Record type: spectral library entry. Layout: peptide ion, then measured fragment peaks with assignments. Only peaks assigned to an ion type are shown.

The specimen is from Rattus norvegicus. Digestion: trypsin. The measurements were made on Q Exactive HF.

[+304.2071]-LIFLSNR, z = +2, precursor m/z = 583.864
120.08: 110 Imm-F
158.09: 37 y1-NH3+
175.12: 148 y1+
272.14: 50 y2-NH3+
305.21: 79 whole tag
359.17: 41 y3-NH3+
390.30: 35 a1+
418.30: 117 b1+
531.38: 150 b2+
636.35: 58 y5+
678.45: 188 b3+
749.43: 97 y6+
791.53: 62 b4+
878.57: 41 b5+
992.61: 71 b6+
1166.72: 1000 precursor+
Estimated probability: 99%

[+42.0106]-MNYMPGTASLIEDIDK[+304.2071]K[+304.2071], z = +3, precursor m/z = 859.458
136.08: 309 Imm-Y
146.06: 153 a1+
155.08: 77 internal-PG
174.06: 412 b1+
238.12: 72 internal-PGT-H2O
256.13: 113 internal-PGT
288.10: 974 b2+
305.21: 161 whole tag
423.17: 343 a3+
451.16: 415 b3+
451.32: 342 y1+
527.28: 81 internal-PGTASL
883.62: 266 y2+
998.65: 94 y3+
1111.73: 182 y4+
1226.76: 105 y5+
1355.80: 378 y6+
1468.89: 366 y7+
1581.98: 163 y8+
1669.00: 288 y9+
1740.04: 127 y10+
1898.11: 115 y12+
1977.15: 151 y13-H2O+
1995.16: 1000 y13+
2126.21: 74 y14+
Estimated probability: 99%

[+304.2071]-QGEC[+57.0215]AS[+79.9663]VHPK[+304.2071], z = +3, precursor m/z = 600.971
110.07: 716 Imm-H
305.21: 123 whole tag
433.27: 61 b1+
451.32: 176 y1+
548.37: 1000 y2+
619.34: 163 b3+
667.42: 57 y3-H2O+
685.43: 104 y3+
779.37: 116 b4+
850.40: 56 b5+
919.42: 162 b6-H3PO4+
1018.49: 394 b7-H3PO4+
1155.55: 136 b8-H3PO4+
Estimated probability: 99%